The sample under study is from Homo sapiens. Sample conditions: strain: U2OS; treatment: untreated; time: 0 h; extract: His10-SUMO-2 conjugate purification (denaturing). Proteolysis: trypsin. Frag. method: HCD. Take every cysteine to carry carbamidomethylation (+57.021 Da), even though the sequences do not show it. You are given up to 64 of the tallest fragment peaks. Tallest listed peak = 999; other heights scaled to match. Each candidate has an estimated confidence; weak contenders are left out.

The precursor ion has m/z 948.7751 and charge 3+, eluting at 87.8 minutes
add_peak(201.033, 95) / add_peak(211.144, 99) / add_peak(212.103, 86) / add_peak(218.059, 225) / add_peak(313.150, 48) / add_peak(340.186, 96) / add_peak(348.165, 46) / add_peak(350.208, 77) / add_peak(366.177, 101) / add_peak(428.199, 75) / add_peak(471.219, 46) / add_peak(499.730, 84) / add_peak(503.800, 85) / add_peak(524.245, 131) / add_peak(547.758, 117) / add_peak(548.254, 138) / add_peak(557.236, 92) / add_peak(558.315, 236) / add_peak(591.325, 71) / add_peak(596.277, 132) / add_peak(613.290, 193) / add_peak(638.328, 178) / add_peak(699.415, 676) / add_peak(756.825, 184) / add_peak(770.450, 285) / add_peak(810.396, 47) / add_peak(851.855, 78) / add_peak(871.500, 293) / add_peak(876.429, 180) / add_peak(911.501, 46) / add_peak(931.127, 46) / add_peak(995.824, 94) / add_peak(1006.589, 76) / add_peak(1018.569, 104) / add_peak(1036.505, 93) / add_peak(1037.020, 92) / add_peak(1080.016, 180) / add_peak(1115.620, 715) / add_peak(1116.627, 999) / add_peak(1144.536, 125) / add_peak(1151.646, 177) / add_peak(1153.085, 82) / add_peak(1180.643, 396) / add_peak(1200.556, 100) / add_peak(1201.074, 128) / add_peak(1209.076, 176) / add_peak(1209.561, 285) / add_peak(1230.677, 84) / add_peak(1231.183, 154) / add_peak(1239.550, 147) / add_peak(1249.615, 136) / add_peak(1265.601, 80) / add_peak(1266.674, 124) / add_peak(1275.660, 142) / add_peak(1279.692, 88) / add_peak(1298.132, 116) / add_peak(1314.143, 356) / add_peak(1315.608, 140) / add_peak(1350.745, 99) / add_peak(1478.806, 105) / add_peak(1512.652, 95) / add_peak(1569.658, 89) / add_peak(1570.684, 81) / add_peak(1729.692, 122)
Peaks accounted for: 699.415 -> y(7); 350.208 -> y(7)++; 770.450 -> y(8); 871.500 -> y(9); 1018.569 -> y(10); 1115.620 -> y(11); 558.315 -> y(11)++; 1275.660 -> y(12); 638.328 -> y(12)++; 1036.505 -> y(19)++; 1080.016 -> y(20)++; 1144.536 -> y(21)++; 1209.076 -> y(22)++; 1265.601 -> y(23)++; 1314.143 -> y(24)++; 876.429 -> y(24)+++; 218.059 -> b(2); 428.199 -> b(4); 557.236 -> b(5); 1569.658 -> b(14); 1729.692 -> b(15); 1200.556 -> y(22)-NH3++; 211.144 -> internal-PL; 340.186 -> internal-PLE
Call: GCPLEESGELHCSLCPFTAPAATALR
Confidence: 0.90
Could also be: nothing close
Formula: C120H190N34O40S3
Calculated monoisotopic mass: 2843.3041 Da
Backbone bonds with an ion: 12 of 25
Measured neutral mass: 2843.303 Da